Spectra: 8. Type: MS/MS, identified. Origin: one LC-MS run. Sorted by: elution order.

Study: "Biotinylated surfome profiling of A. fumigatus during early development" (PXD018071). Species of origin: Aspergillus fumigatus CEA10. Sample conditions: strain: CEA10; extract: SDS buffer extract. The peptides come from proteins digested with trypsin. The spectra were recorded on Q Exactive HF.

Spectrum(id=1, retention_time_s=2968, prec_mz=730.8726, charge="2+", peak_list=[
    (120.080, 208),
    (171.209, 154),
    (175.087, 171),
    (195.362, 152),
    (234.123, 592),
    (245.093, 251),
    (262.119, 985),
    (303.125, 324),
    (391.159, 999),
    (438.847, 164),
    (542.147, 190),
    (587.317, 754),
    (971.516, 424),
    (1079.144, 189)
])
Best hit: NFEVPSVTPAANSK
Conf.: 90%
Peaks accounted for:
- F immonium, 120.08
- a2, 234.12
- b2-17, 245.09
- b2, 262.12
- b3, 391.16
- y6, 587.32
- y10, 971.52

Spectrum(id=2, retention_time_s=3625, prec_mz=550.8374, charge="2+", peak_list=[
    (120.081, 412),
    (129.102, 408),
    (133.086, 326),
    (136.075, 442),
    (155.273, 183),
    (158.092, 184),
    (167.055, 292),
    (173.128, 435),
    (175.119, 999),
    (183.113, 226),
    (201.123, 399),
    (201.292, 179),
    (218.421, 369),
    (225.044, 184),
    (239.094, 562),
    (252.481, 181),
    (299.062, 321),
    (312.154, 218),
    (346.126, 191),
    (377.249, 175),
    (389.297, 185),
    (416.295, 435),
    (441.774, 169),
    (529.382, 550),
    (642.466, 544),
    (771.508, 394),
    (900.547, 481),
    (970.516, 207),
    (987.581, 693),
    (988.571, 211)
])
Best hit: LSEELILKR
Conf.: 99%
Peaks accounted for:
- y1-17, 158.09
- a2, 173.13
- y1, 175.12
- b2-18, 183.11
- b2, 201.12
- b3-18, 312.15
- internal-SEE, 346.13
- y6-18^2, 377.25
- y3, 416.30
- y7-18^2, 441.77
- y4, 529.38
- y5, 642.47
- y6, 771.51
- y7, 900.55
- y8, 987.58

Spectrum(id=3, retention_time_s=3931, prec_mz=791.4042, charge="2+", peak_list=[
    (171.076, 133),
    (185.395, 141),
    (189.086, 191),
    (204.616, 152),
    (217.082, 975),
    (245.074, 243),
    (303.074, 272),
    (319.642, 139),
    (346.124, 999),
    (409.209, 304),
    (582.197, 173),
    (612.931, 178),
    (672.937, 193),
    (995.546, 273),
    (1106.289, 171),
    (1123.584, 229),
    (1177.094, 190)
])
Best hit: TDELQTASLTLFDK
Conf.: 90%
Peaks accounted for:
- a2, 189.09
- b2, 217.08
- internal-DE, 245.07
- b3, 346.12
- y3, 409.21
- y9, 995.55
- y10, 1123.58

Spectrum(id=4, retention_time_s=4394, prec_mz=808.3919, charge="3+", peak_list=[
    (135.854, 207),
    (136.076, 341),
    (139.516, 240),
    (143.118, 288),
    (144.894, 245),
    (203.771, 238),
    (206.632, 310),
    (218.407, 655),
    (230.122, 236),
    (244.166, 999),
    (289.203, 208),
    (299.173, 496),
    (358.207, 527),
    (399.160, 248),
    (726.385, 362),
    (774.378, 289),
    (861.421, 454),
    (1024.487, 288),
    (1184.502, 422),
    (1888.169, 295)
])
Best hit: AVQAAEGVVEATIC(cam)YSGDMLNPK
Conf.: 90%
Peaks accounted for:
- Y immonium, 136.08
- a2, 143.12
- y2, 244.17
- b3, 299.17
- y3, 358.21
- b8, 726.39
- y7, 774.38
- y8, 861.42
- y9, 1024.49
- y10, 1184.50

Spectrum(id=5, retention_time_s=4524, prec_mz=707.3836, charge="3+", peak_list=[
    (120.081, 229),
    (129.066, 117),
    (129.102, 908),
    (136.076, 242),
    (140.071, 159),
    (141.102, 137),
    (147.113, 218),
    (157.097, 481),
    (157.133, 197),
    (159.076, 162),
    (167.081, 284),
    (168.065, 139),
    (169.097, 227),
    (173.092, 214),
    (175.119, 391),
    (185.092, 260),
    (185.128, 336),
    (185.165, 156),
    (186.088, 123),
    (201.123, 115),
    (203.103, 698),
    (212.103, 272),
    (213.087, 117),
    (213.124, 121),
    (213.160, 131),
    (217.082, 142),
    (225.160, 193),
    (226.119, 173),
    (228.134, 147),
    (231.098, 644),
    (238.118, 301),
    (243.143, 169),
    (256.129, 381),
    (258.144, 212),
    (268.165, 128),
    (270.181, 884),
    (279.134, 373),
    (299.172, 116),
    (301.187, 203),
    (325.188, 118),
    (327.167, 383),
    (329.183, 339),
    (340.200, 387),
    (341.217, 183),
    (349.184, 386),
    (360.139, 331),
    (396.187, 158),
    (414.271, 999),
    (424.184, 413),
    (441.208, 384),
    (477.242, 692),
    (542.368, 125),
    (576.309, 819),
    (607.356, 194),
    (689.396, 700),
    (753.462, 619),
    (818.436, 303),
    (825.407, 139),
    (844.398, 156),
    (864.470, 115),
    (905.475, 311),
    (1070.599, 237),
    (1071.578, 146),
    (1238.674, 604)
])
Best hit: GVIATPSAANPASTEPNKPAVK
Conf.: 90%
Peaks accounted for:
- a2, 129.10
- y1, 147.11
- b2, 157.10
- internal-PSA-18, 238.12
- internal-PSA, 256.13
- internal-PAV, 268.17
- b3, 270.18
- internal-PSAA, 327.17
- internal-PNK, 340.20
- b4, 341.22
- y4, 414.27
- internal-PSAAN, 441.21
- y5, 542.37
- internal-PNKPAV, 607.36
- y7, 753.46
- y12, 1238.67
Apparently also in the isolation window: TEELNKEVASNSELVQSSR, charge 3, m/z 707.35; its peaks: y1 175.12, b2 231.10, y3 349.18, b3 360.14, y4 477.24, y5 576.31, y6 689.40, y7 818.44, y8 905.48

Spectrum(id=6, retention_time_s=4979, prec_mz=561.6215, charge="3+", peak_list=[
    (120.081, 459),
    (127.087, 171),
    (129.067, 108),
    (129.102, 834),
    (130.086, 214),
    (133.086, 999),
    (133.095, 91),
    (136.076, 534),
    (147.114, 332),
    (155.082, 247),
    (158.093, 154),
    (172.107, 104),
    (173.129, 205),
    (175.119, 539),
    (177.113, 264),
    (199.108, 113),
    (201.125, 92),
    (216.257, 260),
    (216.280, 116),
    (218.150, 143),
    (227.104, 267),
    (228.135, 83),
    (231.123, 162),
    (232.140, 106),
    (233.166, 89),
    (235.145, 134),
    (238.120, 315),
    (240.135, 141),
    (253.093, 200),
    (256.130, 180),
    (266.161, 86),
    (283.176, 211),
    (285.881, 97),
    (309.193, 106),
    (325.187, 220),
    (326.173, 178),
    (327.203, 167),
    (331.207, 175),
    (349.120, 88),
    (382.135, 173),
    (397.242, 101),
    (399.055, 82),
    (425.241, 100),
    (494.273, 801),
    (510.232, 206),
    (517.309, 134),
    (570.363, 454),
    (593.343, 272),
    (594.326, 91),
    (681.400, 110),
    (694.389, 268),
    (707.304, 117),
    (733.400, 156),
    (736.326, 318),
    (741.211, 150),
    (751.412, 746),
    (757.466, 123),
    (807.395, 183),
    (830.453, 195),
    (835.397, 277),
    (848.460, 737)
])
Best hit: KHDEPEVPGTVYVGR
Conf.: 99%
Peaks accounted for:
- Y immonium, 136.08
- y1-17, 158.09
- y1, 175.12
- y2, 232.14
- internal-PGT-18, 238.12
- internal-PGT, 256.13
- b2, 266.16
- internal-PEV, 326.17
- y3, 331.21
- internal-HDE, 382.14
- y4, 494.27
- b4, 510.23
- y5, 593.34
- y6, 694.39
- y7-18, 733.40
- b6, 736.33
- y7, 751.41
- a7, 807.40
- y8-18, 830.45
- b7, 835.40
- y8, 848.46

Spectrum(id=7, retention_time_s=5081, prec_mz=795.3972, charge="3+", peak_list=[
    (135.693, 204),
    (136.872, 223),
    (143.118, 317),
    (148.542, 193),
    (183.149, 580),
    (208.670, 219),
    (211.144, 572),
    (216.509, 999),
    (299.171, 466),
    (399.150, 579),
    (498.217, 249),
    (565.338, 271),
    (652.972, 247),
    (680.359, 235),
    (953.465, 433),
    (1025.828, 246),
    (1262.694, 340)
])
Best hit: GIQYYPDGEVPLVSWDFTLGK
Conf.: 90%
Peaks accounted for:
- a2, 143.12
- b3, 299.17
- internal-PDGE, 399.15
- internal-PDGEV, 498.22
- y5, 565.34
- y6, 680.36
- y8, 953.47
- y11, 1262.69

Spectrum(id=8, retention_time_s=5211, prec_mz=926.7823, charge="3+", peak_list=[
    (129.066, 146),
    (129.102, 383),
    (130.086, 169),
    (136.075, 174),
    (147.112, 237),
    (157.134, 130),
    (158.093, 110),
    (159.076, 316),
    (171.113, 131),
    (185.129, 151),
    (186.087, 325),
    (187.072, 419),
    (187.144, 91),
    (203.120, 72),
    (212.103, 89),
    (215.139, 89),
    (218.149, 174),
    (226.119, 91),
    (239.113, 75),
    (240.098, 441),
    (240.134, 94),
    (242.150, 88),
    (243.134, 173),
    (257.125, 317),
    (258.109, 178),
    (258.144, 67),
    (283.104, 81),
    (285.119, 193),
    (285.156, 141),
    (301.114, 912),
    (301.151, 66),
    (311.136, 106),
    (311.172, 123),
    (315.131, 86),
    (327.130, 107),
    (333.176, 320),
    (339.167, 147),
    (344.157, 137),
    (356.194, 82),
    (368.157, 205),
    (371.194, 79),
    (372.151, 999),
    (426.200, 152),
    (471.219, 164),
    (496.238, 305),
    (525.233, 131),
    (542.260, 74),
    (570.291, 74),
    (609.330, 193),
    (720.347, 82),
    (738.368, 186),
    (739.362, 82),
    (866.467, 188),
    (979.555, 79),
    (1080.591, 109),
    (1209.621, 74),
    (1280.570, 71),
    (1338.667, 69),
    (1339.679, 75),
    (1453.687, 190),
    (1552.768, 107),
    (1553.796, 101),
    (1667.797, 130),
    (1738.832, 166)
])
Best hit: DANAVALEQQADVDEETLKEIYGEK
Conf.: 99%
Peaks accounted for:
- y1-18, 129.10
- y1-17, 130.09
- Y immonium, 136.08
- y1, 147.11
- internal-AL-28, 157.13
- internal-AN-28, 158.09
- a2, 159.08
- internal-AV, 171.11
- internal-AL, 185.13
- internal-AN, 186.09
- b2, 187.07
- internal-TL-28, 187.14
- internal-TL, 215.14
- internal-EQ-18, 240.10
- internal-AVA, 242.15
- internal-LE, 243.13
- internal-QQ, 257.13
- internal-EQ, 258.11
- y2-18, 258.14
- b3-18, 283.10
- internal-NAV, 285.16
- b3, 301.11
- internal-QAD, 315.13
- y3, 333.18
- a4, 344.16
- internal-ANAV, 356.19
- internal-LEQ, 371.19
- b4, 372.15
- b5, 471.22
- y4, 496.24
- b6-17, 525.23
- b6, 542.26
- y5, 609.33
- y6-18, 720.35
- y6, 738.37
- y7, 866.47
- y8, 979.56
- y9, 1080.59
- y10, 1209.62
- y11, 1338.67
- y11+i, 1339.68
- y12, 1453.69
- y13, 1552.77
- y14, 1667.80
- y15, 1738.83